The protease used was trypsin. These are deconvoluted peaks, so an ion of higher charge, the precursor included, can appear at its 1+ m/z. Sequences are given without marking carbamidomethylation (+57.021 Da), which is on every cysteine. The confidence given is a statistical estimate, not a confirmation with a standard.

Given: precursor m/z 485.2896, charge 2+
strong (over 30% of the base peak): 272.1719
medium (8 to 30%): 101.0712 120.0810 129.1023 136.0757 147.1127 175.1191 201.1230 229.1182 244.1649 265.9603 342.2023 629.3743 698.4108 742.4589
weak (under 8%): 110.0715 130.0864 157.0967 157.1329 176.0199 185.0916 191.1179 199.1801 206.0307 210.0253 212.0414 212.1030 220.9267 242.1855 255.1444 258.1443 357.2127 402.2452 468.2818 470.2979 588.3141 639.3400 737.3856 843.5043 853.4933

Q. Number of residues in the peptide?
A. Length: 8 residues.

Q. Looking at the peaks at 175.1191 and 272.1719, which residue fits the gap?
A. Measured gap 97.0528 versus residue mass 97.0528: a match to proline (P).

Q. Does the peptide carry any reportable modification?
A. Modifications to report: none.

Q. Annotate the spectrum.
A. 175.1191 is y1 +R | 272.1719 is y2 +P | 229.1182 is b2 +DL | 342.2023 is b3 +L | 698.4108 is b6 +IKD | 255.1444 is y2-NH3 | 201.1230 is a2 | 242.1855 is int IK | 357.2127 is int IKD | 470.2979 is int LIKD

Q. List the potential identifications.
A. DLLIKDPR
Probability correct: 0.95
Other contenders: n/a

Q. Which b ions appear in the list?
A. b2, b3 and b6.

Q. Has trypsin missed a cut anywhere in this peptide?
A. The sequence shows 1: after K5.

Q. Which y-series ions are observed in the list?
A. y1 and y2.

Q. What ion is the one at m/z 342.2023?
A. For m/z 342.2023, the assignment is b3: the first 3 residues (DLL), charge 1+.